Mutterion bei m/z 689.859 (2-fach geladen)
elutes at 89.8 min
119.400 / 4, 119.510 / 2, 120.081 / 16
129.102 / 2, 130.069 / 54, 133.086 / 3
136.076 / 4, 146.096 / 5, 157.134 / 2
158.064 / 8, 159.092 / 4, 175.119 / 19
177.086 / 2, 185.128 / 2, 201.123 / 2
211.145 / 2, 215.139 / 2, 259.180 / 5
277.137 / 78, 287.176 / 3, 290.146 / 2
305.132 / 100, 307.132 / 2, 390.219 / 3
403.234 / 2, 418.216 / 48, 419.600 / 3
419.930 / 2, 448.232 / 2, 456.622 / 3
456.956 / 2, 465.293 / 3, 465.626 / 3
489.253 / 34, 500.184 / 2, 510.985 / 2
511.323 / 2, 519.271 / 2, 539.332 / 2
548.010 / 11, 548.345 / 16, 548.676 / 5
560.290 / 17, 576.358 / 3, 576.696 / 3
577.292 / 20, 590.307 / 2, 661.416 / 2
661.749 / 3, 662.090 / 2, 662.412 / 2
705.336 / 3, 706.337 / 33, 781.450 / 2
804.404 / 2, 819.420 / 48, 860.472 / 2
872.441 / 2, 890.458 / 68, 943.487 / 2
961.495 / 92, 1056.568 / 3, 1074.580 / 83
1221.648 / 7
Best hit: [+26.0157]-MFLAALESSLDR
Conf.: 0.85
Also possible: n/a
Calculated mass: 1377.6962 Da
Intensity explained: 86%
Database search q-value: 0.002
Species: Mus musculus
Peak annotations:
120.08: immonium F
130.07: a1
157.13: int(LA-CO)
158.06: b1
175.12: y1
185.13: int(LA)
201.12: int(SL)
277.14: a2
290.15: y2
305.13: b2
390.22: a3
403.23: y3
418.22: b3
489.25: b4
560.29: b5
577.29: y5
706.34: y6
819.42: y7
872.44: y8-H2O
890.46: y8
943.49: y9-H2O
961.50: y9
1056.57: y10-H2O
1074.58: y10
1221.65: y11

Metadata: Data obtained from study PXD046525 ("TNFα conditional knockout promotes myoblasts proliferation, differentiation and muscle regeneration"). The sample material stems from Mus musculus. Sample details: material: primary myoblasts; genotype: floxed control (Tnf flox); time: 2 days differentiation; extract: nuclear protein fraction. The digestion used trypsin. Mass spectrometer: Orbitrap Exploris 480. Fragmentation method: HCD.